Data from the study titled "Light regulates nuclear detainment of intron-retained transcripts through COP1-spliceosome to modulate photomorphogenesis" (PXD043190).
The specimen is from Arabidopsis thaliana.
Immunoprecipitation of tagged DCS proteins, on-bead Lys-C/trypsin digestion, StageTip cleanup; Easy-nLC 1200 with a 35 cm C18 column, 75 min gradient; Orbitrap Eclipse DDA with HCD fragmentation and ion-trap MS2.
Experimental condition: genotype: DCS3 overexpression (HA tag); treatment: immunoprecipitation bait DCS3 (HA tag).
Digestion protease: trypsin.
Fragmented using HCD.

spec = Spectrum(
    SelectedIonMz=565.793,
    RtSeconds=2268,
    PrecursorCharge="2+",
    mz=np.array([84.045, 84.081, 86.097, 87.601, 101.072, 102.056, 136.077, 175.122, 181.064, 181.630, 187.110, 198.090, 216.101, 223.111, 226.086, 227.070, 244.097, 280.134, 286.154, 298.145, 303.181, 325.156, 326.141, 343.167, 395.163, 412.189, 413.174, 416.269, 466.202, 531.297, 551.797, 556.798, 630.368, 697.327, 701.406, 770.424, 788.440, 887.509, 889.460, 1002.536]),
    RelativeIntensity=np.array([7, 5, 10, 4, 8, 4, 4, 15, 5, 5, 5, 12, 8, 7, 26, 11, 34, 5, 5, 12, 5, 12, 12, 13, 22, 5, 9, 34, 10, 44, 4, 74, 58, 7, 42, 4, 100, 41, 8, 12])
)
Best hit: QDVSAVDLQR - 0.99
Modifications: none
Formula: C46H79N15O18
Calculated monoisotopic mass: 1129.5728 Da
Explained intensity: 85%
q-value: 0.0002
Measured neutral mass: 1129.571 Da
What each peak is: 84.045 Imm-Q-NH3; 86.097 Imm-L/I; 101.072 a1; 175.122 y1; 187.110 internal-VS; 216.101 a2; 226.086 b2-H2O; 227.070 b2-NH3; 244.097 b2; 286.154 y2-NH3; 303.181 y2; 325.156 b3-H2O; 326.141 b3-NH3; 343.167 b3; 412.189 b4-H2O; 413.174 b4-NH3; 416.269 y3; 531.297 y4; 556.798 precursor-H2O²⁺; 630.368 y5; 697.327 b7-H2O; 701.406 y6; 770.424 y7-H2O; 788.440 y7; 887.509 y8; 1002.536 y9